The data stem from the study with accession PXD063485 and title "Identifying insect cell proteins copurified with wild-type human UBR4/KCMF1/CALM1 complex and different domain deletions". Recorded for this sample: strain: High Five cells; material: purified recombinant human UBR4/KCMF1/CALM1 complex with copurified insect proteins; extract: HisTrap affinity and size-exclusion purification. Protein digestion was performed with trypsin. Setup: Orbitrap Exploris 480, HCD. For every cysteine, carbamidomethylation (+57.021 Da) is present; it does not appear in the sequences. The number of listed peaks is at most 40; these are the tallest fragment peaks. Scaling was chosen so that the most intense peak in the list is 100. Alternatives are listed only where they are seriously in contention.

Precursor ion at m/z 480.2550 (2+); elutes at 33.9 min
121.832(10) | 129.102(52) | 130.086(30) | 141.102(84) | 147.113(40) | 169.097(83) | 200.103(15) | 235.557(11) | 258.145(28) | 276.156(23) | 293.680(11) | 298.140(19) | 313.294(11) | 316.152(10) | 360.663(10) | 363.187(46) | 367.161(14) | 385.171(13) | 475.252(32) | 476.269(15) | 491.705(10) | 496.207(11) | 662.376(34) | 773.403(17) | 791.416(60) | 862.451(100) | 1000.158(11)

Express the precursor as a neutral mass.
The m/z less the proton mass (1.00728), all multiplied by 2, is 958.495 Da.

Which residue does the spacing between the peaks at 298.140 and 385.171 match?
gap=87.031; residue=serine (S); residue mass=87.032

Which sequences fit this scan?
PAESVLSEK
Confidence: confident

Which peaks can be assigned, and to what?
* 129.102 = y1-H2O
* 130.086 = y1-NH3
* 141.102 = a2
* 147.113 = y1
* 169.097 = b2
* 258.145 = y2-H2O
* 276.156 = y2
* 298.140 = b3
* 316.152 = internal-ESV
* 363.187 = y3
* 367.161 = b4-H2O
* 385.171 = b4
* 476.269 = y4
* 662.376 = y6
* 773.403 = y7-H2O
* 791.416 = y7
* 862.451 = y8

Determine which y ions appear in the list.
y1, y2, y3, y4, y6, y7 and y8.